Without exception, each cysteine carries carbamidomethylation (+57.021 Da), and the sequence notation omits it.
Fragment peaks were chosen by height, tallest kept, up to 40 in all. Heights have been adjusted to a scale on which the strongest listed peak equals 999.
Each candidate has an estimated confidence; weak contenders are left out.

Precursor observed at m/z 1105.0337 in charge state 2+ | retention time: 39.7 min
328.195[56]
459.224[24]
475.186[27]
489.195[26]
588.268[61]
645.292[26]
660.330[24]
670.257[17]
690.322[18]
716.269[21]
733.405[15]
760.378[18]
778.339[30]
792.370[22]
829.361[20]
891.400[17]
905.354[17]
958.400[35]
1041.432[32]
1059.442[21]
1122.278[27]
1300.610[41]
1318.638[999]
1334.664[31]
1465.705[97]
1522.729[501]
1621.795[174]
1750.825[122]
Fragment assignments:
mz,ion
459.224,b4
588.268,b5
1318.638,y12
1465.705,y13
1522.729,y14
1621.795,y15
1750.825,y16
Plausible peptides:
1) VDIMEVGFPGSSEEELETIK - 90%
PTMs: none | Chemical formula: C96H153N21O36S | Precursor error: +0.9 ppm | Explained intensity: 79% | Precursor neutral mass: 2208.053 Da

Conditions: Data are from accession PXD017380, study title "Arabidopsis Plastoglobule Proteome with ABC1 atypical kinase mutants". Species: Arabidopsis thaliana. The protease here was trypsin. Analysis was carried out on Q Exactive.